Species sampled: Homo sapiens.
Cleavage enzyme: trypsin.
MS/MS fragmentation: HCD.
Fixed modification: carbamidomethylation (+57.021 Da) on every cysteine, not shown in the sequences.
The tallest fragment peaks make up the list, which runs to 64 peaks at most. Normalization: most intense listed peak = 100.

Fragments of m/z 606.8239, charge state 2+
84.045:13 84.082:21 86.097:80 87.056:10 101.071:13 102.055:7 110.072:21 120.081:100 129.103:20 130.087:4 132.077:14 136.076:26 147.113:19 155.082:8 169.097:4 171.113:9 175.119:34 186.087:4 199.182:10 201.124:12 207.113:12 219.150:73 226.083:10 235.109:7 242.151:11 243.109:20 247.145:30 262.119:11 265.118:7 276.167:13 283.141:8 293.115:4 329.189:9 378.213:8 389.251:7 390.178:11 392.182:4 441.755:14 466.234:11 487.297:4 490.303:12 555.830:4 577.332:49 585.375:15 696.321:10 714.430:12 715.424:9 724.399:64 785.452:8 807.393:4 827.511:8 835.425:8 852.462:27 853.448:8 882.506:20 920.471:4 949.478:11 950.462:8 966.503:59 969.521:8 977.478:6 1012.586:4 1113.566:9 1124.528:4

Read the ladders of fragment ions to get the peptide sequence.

Converting the precursor at m/z 606.8239 (2+) to neutral mass gives 1211.633 Da.

y-ion series, C-terminus onward, starting at 19.018 (water plus a proton):
y1 175.119: +156.101 = R
y2 276.167: +101.048 = T
y3 389.251: +113.084 = L/I
y4 490.303: +101.052 = T
y5 577.332: +87.029 = S
y6 724.399: +147.067 = F
y7 852.462: +128.063 = Q
y8 966.503: +114.041 = N
y9 1113.566: +147.063 = F
Between the last y ion and the whole peptide (MH+): 99.07 = V

Matched peptide: VFNQFSTLTR. Calculated mass: 1211.630 Da. Note that the steps do not separate L from I.

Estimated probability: 99%
Peak labels:
84.045 imm(Q-NH3)
86.097 imm(L/I)
87.056 imm(N)
101.071 imm(Q)
120.081 imm(F)
175.119 y1
207.113 internal-FS-CO
219.150 a2
235.109 internal-FS
243.109 internal-NQ
247.145 b2
262.119 internal-FN
276.167 y2
389.251 y3
390.178 internal-FNQ
490.303 y4
577.332 y5
724.399 y6
835.425 y7-NH3
852.462 y7
949.478 y8-NH3
966.503 y8
1113.566 y9